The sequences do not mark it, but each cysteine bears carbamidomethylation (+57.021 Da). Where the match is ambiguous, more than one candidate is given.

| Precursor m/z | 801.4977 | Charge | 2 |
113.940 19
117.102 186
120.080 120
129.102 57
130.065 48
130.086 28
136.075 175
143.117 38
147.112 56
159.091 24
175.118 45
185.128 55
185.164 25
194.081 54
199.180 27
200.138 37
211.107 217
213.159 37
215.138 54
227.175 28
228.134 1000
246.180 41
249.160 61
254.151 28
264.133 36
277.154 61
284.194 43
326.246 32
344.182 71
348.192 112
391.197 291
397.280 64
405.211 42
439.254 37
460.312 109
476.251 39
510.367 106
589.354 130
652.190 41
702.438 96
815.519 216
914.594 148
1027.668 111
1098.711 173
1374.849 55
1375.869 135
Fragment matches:
y1+ +K: 147.112
y2+ +V: 246.180
y4+ +TL: 460.312
y5+ +E: 589.354
y6+ +L: 702.438
y7+ +L: 815.519
y8+ +V: 914.594
y9+ +L: 1027.668
y10+ +A: 1098.711
y12+ +YL: 1374.849
b2+ +VQ: 228.134
b3+ +Y: 391.197
y1-H2O+: 129.102
y1-NH3+: 130.086
b2-NH3+: 211.107
a2+: 200.138
internal LA: 185.128
internal LV-CO: 185.164
internal LL-CO: 199.180
internal LV: 213.159
internal TL: 215.138
internal LL: 227.175
internal YL-CO: 249.160
internal YL: 277.154
internal ALV: 284.194
internal LVL: 326.246
internal LET: 344.182
internal YLA: 348.192
internal LALV: 397.280
internal QYL: 405.211
internal QYLA: 476.251
Imm-Y: 136.075
Candidate peptides:
1. VQYLALVLLETLVK, probability 99%
Calculated monoisotopic mass: 1600.9804 Da
Precursor mass error: +0.3 ppm
Bond coverage: 11 of 13
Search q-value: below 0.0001
Neutral mass: 1600.981 Da
Residues the ladder does not order: V1-Q2, T11-L12

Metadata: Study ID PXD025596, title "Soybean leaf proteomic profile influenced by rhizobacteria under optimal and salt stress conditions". Species sampled: Glycine max. Conditions of this sample: material: leaf; setting: growth chamber, vermiculite; time: 28 days after planting. Peptides were produced with trypsin as the protease. Spectra from Q Exactive HF.